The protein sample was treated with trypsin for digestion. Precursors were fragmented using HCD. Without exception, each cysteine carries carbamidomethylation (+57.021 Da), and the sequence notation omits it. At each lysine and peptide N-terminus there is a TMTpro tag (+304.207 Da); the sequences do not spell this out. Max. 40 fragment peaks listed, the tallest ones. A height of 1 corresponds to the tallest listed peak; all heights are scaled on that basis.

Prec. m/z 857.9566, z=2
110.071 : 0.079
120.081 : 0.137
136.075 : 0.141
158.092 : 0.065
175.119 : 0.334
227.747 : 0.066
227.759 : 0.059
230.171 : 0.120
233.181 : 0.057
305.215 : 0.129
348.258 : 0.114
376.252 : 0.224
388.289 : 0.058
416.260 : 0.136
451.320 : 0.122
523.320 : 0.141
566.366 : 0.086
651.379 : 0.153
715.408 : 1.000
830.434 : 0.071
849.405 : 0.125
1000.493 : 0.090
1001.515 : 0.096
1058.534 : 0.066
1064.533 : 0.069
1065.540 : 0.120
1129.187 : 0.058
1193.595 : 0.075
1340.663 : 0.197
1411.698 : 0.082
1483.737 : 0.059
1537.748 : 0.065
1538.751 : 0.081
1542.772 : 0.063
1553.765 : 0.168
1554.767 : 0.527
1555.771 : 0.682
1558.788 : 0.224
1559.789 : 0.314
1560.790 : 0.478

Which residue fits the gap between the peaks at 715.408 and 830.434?
It works out to 115.026, which fits aspartate (D) (residue mass 115.027).

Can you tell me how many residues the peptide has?
Peptide length = 12 residues.

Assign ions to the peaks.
{"175.119": "y1+", "416.260": "y3+", "715.408": "y6+", "830.434": "y7+", "1064.533": "y9+", "376.252": "b1+", "523.320": "b2+", "651.379": "b3+", "1000.493": "b6+", "158.092": "y1-NH3+", "348.258": "a1+", "120.081": "imm F", "136.075": "imm Y", "305.215": "tag ion"}

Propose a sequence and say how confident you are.
AFQYADGLEQLR
Match probability: 99%

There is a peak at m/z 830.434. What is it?
mz=830.434; ion=y7+; description=the last 7 residues (DGLEQLR), charge 1+

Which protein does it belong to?
Deoxyhypusine hydroxylase (DOHH, Q9BU89), residues 287 to 298.

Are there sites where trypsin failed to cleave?
None.